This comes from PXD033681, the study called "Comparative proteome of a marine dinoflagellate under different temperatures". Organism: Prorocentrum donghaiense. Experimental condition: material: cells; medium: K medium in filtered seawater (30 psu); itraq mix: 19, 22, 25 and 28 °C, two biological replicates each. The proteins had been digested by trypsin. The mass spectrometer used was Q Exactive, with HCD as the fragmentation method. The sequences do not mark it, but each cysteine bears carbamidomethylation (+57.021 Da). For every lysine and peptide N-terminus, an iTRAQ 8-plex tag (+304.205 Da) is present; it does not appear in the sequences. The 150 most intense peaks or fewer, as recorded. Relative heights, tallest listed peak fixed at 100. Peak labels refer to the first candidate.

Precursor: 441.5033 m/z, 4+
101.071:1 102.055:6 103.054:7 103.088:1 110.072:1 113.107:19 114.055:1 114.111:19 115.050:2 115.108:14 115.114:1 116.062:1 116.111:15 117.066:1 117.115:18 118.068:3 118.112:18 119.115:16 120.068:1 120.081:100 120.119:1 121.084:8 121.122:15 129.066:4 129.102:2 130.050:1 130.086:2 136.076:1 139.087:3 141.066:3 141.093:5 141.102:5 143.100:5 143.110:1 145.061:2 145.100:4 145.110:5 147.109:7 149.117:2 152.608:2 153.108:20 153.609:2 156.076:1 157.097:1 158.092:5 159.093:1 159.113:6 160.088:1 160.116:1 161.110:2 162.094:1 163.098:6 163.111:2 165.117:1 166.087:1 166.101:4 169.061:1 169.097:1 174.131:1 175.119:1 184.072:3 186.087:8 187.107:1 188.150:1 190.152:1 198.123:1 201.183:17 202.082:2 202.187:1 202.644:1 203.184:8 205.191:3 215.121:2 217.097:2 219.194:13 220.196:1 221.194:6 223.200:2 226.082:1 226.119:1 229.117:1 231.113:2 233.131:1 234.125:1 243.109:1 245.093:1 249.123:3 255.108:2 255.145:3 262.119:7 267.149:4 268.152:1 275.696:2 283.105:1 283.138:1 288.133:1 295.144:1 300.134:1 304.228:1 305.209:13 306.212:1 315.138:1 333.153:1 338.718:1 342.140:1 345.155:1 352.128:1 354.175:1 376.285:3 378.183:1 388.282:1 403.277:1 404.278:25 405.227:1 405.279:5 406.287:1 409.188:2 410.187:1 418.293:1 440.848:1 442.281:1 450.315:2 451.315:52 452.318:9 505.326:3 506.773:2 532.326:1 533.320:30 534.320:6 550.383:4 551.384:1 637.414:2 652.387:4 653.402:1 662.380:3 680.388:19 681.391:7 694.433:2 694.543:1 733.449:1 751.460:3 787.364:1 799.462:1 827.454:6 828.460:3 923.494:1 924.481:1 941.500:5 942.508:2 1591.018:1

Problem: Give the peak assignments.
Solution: 451.315 y1, 533.320 b2, 404.278 b1, 114.111 reporter ion, 680.388 b3, 113.107 reporter ion, 117.115 reporter ion, 118.112 reporter ion, 119.115 reporter ion, 121.122 reporter ion, 116.111 reporter ion, 115.108 reporter ion, 305.209 cleaved tag, 452.318 y1 M+1, 186.087 internal NA, 262.119 internal FN, 681.391 b3 M+1, 102.055 E immonium, 534.320 b2 M+1, 827.454 b4, 159.113 internal SV-CO, 158.092 internal NA-CO, 405.279 b1 M+1, 941.500 b5, 550.383 y2, 652.387 a3, 267.149 internal FF-CO, 129.066 internal AG, 505.326 a2, 751.460 y5, 376.285 a1, 184.072 internal GGS-H2O, 662.380 b3-H2O, 828.460 b4 M+1, 694.433 y4, 275.696 y2²⁺, 202.082 internal GGS, 637.414 y3, 942.508 b5 M+1, 115.050 internal GG, 409.188 internal FFN, 145.061 internal GS, 295.144 internal FF, 799.462 a4, 101.071 internal AG-CO, 243.109 internal NAG, 117.066 internal GS-CO, 923.494 b5-H2O, 115.114 reporter ion, 551.384 y2 M+1, 187.107 internal SV, 733.449 y5-H2O, 333.153 internal FNA, 169.097 internal SV-H2O, 406.287 b1 M+2, 410.187 internal FFN M+1, 268.152 internal FF-CO M+1, 306.212 cleaved tag M+1, 338.718 y4-H2O²⁺, 120.119 reporter ion, 160.116 internal SV-CO M+1

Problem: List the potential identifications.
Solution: {"VEFFNAGGSVK": 0.99}

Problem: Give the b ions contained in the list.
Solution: b1, b2, b3, b4 and b5.

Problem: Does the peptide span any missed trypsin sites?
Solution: Missed cleavages: none.

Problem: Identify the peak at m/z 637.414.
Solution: Peak at m/z 637.414, assigned y3: the last 3 residues (SVK), charge 1+.

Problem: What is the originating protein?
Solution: Tryptophan synthase beta chain-like PALP domain-containing protein (PCOR1329_LOCUS29382, A0ABN9SG27, Prorocentrum cordatum), residues 115 to 125 (other genes whose proteins hold it: 1).